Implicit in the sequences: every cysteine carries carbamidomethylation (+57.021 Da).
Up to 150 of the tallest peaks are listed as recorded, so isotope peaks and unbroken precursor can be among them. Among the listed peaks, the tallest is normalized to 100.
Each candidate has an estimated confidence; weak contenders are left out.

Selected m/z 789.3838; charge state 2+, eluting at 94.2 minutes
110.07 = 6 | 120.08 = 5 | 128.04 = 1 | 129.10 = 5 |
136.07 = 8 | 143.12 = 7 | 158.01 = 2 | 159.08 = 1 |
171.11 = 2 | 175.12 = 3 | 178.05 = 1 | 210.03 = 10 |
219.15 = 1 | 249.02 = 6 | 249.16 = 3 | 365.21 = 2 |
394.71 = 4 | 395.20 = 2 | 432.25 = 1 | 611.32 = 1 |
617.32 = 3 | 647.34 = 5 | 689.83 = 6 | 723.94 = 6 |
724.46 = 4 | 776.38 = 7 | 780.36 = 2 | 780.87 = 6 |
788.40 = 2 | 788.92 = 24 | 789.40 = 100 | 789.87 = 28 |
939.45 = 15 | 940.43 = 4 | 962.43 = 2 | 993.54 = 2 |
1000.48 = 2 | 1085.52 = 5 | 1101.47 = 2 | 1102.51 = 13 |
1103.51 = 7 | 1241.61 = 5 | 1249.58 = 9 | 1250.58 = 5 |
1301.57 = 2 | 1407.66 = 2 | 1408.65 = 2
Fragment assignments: 175.12 y_1 +R | 432.25 y_4 +SVA | 647.34 y_6 +TN | 776.38 y_7 +E | 939.45 y_8 +Y | 1102.51 y_9 +Y | 1249.58 y_10 +F | 1407.66 y_12 +GT | 171.11 b_2 +GI | 143.12 a_2 | 780.36 parent-H2O^2+ | 780.87 parent-NH3^2+ | 159.08 internal GT | 120.08 immonium F | 136.07 immonium Y | 1103.51 y_9 isotope | 1250.58 y_10 isotope | 1408.65 y_12 isotope
Ranking:
1. GIGTFYYETNSVAR: 99%
Formula: C71H104N18O23 | Error: +0.6 ppm | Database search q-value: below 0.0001 | Residues whose order the peaks leave open: G1-I2, G3-T4, T9-N10, S11-A13
Likely also present: SLHGVYDSQNIFAK (2+, m/z 789.90): 365.21 y_3 | 395.20 b_4 | 1085.52 y_9 | 1241.61 y_11

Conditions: Species: Pseudomonas aeruginosa PAO1. Sample details: strain: PAO1; material: cell lysate; medium: iron-starvation medium. Protease: trypsin. The measurements were made on Q Exactive.